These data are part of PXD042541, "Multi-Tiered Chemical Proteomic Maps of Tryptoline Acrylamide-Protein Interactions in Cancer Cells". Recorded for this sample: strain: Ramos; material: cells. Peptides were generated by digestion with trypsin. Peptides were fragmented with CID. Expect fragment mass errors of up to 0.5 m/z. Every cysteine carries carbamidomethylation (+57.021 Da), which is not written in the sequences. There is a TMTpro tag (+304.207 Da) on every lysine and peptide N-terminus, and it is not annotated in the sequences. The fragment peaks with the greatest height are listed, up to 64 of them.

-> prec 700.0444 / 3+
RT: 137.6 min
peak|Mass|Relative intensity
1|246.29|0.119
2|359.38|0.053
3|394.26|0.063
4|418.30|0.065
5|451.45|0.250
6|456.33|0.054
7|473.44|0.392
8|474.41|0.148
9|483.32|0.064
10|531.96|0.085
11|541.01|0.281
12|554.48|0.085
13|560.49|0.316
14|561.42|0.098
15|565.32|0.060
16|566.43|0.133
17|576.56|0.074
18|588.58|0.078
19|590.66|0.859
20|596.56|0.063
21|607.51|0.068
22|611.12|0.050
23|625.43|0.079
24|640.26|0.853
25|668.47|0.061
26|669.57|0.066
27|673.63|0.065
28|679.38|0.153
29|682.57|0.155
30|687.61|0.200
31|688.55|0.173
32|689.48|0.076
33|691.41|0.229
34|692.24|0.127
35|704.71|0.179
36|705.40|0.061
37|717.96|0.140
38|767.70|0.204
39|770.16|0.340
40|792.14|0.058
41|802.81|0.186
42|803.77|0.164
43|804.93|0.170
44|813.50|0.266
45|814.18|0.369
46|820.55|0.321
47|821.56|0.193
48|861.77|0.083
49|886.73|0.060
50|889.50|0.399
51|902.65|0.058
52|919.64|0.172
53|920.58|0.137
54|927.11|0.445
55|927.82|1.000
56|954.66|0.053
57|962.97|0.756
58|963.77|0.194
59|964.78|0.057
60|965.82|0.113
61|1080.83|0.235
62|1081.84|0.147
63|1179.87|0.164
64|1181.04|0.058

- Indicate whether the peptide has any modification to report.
  No, nothing to report.

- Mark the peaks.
  246.29 (y2 +AR); 359.38 (y3 +L); 473.44 (y4 +N); 560.49 (y5 +S); 691.41 (y6 +M); 820.55 (y7 +E); 919.64 (y8 +V); 418.30 (b1 +L); 588.58 (b3 +GL); 687.61 (b4 +V); 965.82 (b6 +DY); 1080.83 (b7 +D); 541.01 (b7++); 1179.87 (b8 +V); 590.66 (b8++); 640.26 (b9++ +V); 704.71 (b10++ +E); 770.16 (b11++ +M); 813.50 (b12++ +S); 927.11 (b14++ +NL); 962.97 (b15++ +A); 456.33 (y4-NH3); 902.65 (y8-NH3); 451.45 (y8-H2O++); 669.57 (b4-H2O); 861.77 (b13-H2O++); 474.41 (y4 13C); 561.42 (y5 13C); 692.24 (y6 13C); 821.56 (y7 13C); 1081.84 (b7 13C); 1181.04 (b8 13C)

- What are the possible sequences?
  {"LGLVDYDVVEMSNLAR": 0.99}